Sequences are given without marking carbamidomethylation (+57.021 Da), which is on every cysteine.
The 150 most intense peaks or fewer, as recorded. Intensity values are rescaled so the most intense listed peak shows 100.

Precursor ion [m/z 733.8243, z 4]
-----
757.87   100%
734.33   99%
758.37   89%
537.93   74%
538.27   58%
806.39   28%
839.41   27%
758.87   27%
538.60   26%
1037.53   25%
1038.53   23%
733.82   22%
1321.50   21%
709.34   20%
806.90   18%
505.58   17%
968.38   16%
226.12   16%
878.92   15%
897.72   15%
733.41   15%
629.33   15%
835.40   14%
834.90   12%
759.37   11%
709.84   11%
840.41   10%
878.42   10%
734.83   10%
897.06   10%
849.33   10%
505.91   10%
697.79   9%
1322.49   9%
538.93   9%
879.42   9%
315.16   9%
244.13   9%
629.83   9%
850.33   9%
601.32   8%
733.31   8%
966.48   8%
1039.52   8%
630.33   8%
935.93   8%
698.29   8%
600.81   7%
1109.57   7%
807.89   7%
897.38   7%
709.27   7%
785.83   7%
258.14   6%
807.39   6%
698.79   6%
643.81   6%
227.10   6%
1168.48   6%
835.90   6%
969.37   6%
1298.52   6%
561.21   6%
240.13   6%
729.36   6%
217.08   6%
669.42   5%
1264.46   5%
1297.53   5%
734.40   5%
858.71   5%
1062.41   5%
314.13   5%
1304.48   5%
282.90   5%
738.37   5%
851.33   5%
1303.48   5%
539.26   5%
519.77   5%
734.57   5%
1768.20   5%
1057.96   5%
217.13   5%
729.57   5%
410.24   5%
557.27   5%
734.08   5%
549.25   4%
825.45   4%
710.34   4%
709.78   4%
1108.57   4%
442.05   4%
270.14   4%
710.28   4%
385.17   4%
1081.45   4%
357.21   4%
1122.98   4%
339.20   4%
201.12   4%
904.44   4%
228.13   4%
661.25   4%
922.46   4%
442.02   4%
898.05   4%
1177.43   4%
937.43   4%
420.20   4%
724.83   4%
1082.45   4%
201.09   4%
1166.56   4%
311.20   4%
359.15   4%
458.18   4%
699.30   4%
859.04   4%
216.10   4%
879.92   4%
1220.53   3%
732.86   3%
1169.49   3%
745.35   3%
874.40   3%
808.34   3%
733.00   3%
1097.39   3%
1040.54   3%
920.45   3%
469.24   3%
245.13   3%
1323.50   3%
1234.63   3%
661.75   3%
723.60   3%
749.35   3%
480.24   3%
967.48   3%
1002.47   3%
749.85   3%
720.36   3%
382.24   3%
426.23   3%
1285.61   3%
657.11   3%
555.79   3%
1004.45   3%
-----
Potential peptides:
1) TDDKDDGEKSDDNLVVDVSNEDPASPR: low, 60%
Annotated peaks: y12 (1285.61), y15^2 (806.39), y20^3 (729.36), b2 (217.08), b12 (1321.50), b12^2 (661.25), b20^2 (1081.45), b24^3 (858.71), b12-H2O (1303.48), b12-NH3 (1304.48), b13-H2O^2 (709.27), precursor-NH3^4 (729.57), precursor^4 (733.82), b12^2 isotope (661.75), b13-H2O^2 isotope (709.78), b13-H2O^2 2nd isotope (710.28), precursor^4 isotope (734.08), y15^2 isotope (806.90), y15^2 2nd isotope (807.39), y15^2 3rd isotope (807.89), b24^3 isotope (859.04), b12 isotope (1322.49), b12 2nd isotope (1323.50)

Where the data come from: Sample source (organism): Sparus aurata. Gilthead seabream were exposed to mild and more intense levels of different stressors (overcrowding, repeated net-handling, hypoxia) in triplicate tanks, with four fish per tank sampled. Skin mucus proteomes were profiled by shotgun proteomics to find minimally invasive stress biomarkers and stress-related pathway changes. Recorded for this sample: material: skin mucus; treatment: hypoxia. The proteins underwent trypsin digestion. Mass spectrometer: Q Exactive.